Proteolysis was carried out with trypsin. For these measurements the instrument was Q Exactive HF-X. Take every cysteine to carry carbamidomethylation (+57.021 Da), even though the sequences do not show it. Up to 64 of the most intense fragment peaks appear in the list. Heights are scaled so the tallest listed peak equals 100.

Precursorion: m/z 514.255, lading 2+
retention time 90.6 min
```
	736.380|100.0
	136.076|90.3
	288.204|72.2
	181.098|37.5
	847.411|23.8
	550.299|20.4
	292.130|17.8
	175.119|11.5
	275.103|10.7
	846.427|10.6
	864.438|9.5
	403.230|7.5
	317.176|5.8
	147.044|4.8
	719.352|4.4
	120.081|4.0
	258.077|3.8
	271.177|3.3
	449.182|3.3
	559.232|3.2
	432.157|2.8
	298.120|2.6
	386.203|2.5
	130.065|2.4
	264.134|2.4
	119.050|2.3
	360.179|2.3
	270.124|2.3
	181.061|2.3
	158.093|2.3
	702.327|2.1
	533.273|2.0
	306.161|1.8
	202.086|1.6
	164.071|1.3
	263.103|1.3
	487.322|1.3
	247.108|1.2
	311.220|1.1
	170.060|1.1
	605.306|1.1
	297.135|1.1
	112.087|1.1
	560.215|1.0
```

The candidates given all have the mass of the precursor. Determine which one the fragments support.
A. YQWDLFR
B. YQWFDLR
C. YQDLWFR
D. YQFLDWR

The answer is YQWFDLR, option B. b and y ion matches: 5 for A, 7 for B, 4 for C and 4 for D.

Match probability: 99%
Annotated peaks: y1 175.119; y2 288.204; y3 403.230; y4 550.299; y5 736.380; y6 864.438; b2 292.130; y1-NH3 158.093; y2-NH3 271.177; y3-NH3 386.203; y4-NH3 533.273; y5-NH3 719.352; y5-NH3++ 360.179; y6-H2O 846.427; y6-NH3 847.411; b2-NH3 275.103; a2 264.134; FD internal 263.103; WFD internal 449.182; immonium R-NH3 112.087; immonium F 120.081; immonium Y 136.076